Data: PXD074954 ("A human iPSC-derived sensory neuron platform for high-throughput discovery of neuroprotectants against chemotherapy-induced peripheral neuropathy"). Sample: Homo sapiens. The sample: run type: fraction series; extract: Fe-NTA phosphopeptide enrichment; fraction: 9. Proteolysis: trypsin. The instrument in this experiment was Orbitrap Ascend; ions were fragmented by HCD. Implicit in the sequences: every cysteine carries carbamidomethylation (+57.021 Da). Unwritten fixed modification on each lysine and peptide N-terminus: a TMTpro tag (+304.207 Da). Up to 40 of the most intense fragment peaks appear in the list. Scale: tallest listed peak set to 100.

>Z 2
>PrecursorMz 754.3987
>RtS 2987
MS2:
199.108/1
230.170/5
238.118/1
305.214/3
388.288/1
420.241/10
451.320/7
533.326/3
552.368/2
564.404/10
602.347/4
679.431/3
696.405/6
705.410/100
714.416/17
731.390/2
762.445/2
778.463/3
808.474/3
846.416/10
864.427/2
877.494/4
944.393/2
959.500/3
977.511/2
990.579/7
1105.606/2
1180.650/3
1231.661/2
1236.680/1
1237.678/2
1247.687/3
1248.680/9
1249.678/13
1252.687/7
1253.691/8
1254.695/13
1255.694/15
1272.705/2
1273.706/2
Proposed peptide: DIS[Phospho]EDLK
How sure: medium, 80%
Runners-up: DIS[Phospho]EDIK (very low, 20%)
I/L variants: identical fragment masses.
Peak identities, assuming the first: 705.41 = precursor-H3PO4++, 846.42 = b5-H3PO4, 564.40 = y2, 420.24 = b1, 990.58 = y6-H3PO4, 451.32 = y1, 877.49 = y5-H3PO4, 602.35 = b3-H3PO4, 959.50 = b6-H3PO4, 533.33 = b2, 679.43 = y3, 808.47 = y4, 305.21 = whole tag, 731.39 = b4-H3PO4, 944.39 = b5